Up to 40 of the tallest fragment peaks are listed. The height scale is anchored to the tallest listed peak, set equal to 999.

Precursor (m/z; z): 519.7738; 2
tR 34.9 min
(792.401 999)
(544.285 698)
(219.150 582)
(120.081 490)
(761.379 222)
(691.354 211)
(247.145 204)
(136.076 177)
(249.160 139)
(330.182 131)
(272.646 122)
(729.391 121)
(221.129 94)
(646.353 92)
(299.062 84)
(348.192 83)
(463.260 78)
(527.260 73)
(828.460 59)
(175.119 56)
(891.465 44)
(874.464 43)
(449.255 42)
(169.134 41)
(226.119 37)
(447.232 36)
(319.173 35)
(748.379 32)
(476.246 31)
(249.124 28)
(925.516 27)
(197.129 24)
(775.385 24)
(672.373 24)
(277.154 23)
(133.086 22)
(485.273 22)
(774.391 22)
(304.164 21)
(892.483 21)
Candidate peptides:
  FVTFPQGSR, probability 99%
Theoretical neutral mass: 1037.5294 Da
Error: +3.5 ppm
Intensity explained: 74%
Cleavages seen: 7 of 8
Species: Homo sapiens
Stretches of unproven order: G7-S8
Peaks accounted for:
(792.401 999) (y7)
(544.285 698) (y5)
(219.150 582) (a2)
(120.081 490) (imm(F))
(761.379 222) (unassigned)
(691.354 211) (y6)
(247.145 204) (b2)
(136.076 177) (unassigned)
(249.160 139) (unassigned)
(330.182 131) (b3-H2O)
(272.646 122) (y5^2)
(729.391 121) (unassigned)
(221.129 94) (internal-TF-CO)
(646.353 92) (unassigned)
(299.062 84) (unassigned)
(348.192 83) (b3)
(463.260 78) (unassigned)
(527.260 73) (y5-NH3)
(828.460 59) (unassigned)
(175.119 56) (y1)
(891.465 44) (y8)
(874.464 43) (unassigned)
(449.255 42) (unassigned)
(169.134 41) (unassigned)
(226.119 37) (internal-PQ)
(447.232 36) (y4)
(319.173 35) (y3)
(748.379 32) (unassigned)
(476.246 31) (unassigned)
(249.124 28) (internal-TF)
(925.516 27) (unassigned)
(197.129 24) (unassigned)
(775.385 24) (unassigned)
(672.373 24) (unassigned)
(277.154 23) (unassigned)
(133.086 22) (unassigned)
(485.273 22) (unassigned)
(774.391 22) (y7-H2O)
(304.164 21) (unassigned)
(892.483 21) (unassigned)

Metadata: Material from Homo sapiens was analysed. How were the ions fragmented? By HCD.